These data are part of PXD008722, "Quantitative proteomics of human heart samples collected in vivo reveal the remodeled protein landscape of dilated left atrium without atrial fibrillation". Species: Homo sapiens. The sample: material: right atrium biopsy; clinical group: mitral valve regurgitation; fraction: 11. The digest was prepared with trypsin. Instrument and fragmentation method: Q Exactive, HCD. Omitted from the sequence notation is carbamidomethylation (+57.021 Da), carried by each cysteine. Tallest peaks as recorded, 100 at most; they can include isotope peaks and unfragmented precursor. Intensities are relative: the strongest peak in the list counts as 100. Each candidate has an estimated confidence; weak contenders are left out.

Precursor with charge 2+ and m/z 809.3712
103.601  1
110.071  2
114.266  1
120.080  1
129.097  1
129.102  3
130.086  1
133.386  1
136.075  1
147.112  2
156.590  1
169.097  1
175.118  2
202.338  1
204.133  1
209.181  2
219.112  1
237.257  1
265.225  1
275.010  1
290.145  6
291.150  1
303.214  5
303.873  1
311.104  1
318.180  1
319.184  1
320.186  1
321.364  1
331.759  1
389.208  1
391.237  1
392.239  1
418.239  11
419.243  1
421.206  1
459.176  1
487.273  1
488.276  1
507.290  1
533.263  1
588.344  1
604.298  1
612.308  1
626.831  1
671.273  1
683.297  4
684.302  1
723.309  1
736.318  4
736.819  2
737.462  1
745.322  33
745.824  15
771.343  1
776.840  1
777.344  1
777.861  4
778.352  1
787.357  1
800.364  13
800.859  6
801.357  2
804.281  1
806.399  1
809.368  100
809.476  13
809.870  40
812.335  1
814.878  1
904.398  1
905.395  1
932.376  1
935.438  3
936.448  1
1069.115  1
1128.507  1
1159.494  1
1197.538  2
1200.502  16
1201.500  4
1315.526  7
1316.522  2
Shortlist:
1) LGVEFDETTADDRK with a sodium ion in place of a proton (+21.982 Da) (unlocalised) - 0.90
From protein: Fatty acid-binding protein, heart (FABP3, P05413); Measured neutral mass: 1616.728 Da
Ions assigned: 120.080: imm(F), 129.102: y1-H2O, 130.086: y1-NH3, 147.112: y1, 303.214: y2, 418.239: y3, 419.243: y3 M+1, 421.206: b4, 533.263: y4, 604.298: y5, 683.297: b6, 684.302: b6 M+1, 736.318: b13^2, 736.819: b13^2 M+1, 800.364: p-H2O^2, 800.859: p-H2O^2 M+1, 801.357: p-H2O^2 M+2, 806.399: y7, 809.368: p^2, 809.870: p^2 M+1, 812.335: b7, 935.438: y8, 936.448: y8 M+1, 1197.538: y10, 1200.502: b11, 1201.500: b11 M+1, 1315.526: b12, 1316.522: b12 M+1